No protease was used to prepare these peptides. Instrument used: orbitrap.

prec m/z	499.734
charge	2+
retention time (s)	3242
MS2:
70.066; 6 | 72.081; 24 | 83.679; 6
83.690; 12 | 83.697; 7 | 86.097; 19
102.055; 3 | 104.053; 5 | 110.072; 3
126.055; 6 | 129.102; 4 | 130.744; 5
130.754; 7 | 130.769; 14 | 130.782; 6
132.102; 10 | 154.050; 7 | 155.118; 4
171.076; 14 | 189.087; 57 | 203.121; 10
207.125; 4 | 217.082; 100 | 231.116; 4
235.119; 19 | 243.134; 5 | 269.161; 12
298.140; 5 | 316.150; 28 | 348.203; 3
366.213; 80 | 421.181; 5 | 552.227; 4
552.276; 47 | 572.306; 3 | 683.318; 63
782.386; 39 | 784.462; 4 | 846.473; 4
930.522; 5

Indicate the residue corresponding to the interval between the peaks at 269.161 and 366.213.
Gap: 97.052 | Match: proline (P) | Residue mass: 97.053

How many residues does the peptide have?
It has 9 residues.

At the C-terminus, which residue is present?
L/I, leucine or isoleucine.

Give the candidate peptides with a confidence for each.
1) SEVMGEPHL, 99%

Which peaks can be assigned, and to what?
imm(P) at 70.066, imm(V) at 72.081, imm(L/I) at 86.097, imm(E) at 102.055, imm(M) at 104.053, imm(H) at 110.072, y1 at 132.102, a2 at 189.087, int. VM-CO at 203.121, int. PH-CO at 207.125, b2 at 217.082, int. VM at 231.116, int. PH at 235.119, y2 at 269.161, b3-H2O at 298.140, b3 at 316.150, y3-H2O at 348.203, y3 at 366.213, int. GEPH at 421.181, y5 at 552.276, y6 at 683.318, y7 at 782.386

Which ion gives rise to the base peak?
Assignment for m/z 217.082: b2, i.e. the first 2 residues (SE), charge 1+.

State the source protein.
Proteasome maturation protein (POMP, Q9Y244), residues 124 to 132.

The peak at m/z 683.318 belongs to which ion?
m/z 683.318: y6, the last 6 residues (MGEPHL), charge 1+.